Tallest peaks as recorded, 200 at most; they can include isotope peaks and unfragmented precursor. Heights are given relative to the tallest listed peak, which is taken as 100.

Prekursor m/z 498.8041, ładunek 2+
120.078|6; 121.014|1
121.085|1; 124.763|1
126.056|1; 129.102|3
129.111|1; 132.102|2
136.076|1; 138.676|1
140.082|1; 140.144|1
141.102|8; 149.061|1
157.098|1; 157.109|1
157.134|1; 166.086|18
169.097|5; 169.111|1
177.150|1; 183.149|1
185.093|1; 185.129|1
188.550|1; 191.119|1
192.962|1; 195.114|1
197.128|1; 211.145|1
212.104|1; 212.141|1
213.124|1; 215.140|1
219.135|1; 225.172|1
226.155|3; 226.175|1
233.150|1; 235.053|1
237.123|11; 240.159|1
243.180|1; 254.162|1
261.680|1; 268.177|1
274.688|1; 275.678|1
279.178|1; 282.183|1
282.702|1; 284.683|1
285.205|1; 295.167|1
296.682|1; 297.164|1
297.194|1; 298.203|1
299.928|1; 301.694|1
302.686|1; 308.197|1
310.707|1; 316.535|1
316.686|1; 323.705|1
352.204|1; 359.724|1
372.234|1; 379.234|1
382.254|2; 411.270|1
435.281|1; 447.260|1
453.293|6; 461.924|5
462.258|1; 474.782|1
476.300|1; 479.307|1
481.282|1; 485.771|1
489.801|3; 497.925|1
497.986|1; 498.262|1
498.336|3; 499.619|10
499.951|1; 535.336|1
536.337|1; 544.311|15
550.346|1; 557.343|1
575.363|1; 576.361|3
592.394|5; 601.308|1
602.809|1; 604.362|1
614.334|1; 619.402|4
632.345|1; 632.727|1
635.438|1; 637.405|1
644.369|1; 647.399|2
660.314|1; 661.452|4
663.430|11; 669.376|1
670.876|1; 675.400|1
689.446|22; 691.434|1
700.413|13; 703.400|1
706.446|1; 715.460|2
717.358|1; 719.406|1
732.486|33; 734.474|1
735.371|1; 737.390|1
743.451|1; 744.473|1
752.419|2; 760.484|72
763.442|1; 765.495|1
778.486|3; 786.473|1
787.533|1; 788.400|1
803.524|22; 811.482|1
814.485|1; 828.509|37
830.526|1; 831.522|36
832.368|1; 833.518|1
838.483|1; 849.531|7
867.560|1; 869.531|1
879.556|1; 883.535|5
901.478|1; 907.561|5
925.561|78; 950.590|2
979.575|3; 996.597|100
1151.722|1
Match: APKRPPLAF
Confidence: 0.99
Molecular formula: C48H77N13O10
Bonds covered: 8 of 8
Species: Homo sapiens
Neutral mass: 995.594 Da
Residues the ladder does not order: none
Interpreted peaks: 996.597 (p+) | 925.561 (y8+) | 760.484 (b7+) | 828.509 (y7+) | 831.522 (b8+) | 732.486 (a7+) | 689.446 (internal PKRPPL) | 803.524 (a8+) | 166.086 (y1+) | 544.311 (y5+) | 700.413 (y6+) | 237.123 (y2+) | 141.102 (a2+) | 453.293 (b4+) | 169.097 (b2+) | 619.402 (a6+) | 489.801 (p-H2O++) | 576.361 (internal PKRPP) | 226.155 (internal PK) | 382.254 (internal PKR) | 647.399 (b6+) | 447.260 (y4+) | 183.149 (internal PL-CO) | 297.194 (b3+) | 743.451 (b7-NH3+) | 254.162 (internal RP) | 275.678 (b5++) | 211.145 (internal PL) | 479.307 (internal PKRP) | 435.281 (b4-H2O+) | 379.234 (internal PPLA) | 550.346 (b5+) | 279.178 (b3-H2O+) | 372.234 (b7-NH3++) | 285.205 (internal KR) | 308.197 (internal PPL) | 811.482 (y7-NH3+) | 195.114 (internal PP) | 282.183 (internal PLA) | 185.129 (internal LA) | 157.134 (internal LA-CO)

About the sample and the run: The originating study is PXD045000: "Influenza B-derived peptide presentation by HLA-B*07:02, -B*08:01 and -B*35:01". Taxon: Homo sapiens. Conditions of this sample: strain: C1R.B*07:02; material: B-lymphoblastoid cells; genotype: transfected with HLA-B*07:02; treatment: uninfected; extract: HLA class I peptides immunopurified with W6/32 antibody; fraction: pool 8. Undigested sample; no protease applied. The measurements were made on Q Exactive.